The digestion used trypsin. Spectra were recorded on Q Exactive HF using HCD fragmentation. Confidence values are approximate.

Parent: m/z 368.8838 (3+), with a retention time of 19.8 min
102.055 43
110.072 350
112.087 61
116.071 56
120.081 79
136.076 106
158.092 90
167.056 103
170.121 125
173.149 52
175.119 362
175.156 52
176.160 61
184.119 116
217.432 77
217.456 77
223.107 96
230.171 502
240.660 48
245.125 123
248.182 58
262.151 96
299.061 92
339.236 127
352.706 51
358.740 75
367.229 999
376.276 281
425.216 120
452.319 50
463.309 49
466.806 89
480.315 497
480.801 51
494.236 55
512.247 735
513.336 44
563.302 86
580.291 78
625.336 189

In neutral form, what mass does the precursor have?
The neutral mass is 1103.630 Da, from (m/z − 1.00728) × 3.

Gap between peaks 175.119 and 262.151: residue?
Gap of 87.032 observed, consistent with residue mass 87.032 for serine (S).

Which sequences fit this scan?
{"[TMT6plex]-HLLSYSR": "99%"}

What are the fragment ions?
175.119 = y1 +R | 262.151 = y2 +S | 425.216 = y3 +Y | 512.247 = y4 +S | 625.336 = y5 +L | 367.229 = b1 +[TMT6plex]-H | 184.119 = b1^2+ | 480.315 = b2 +L | 240.660 = b2^2+ | 158.092 = y1-NH3 | 245.125 = y2-NH3 | 494.236 = y4-H2O | 339.236 = a1 | 452.319 = a2 | 110.072 = Imm-H | 112.087 = Imm-R-NH3 | 136.076 = Imm-Y | 230.171 = intact tag

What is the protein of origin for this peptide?
Nesprin-2 (Syne2, A0A8I5ZNW6), residues 4943 to 4949 (other genes whose proteins hold it: 1).

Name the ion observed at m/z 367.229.
The peak at m/z 367.229 comes from b1, that is, the first residue (H), charge 1+.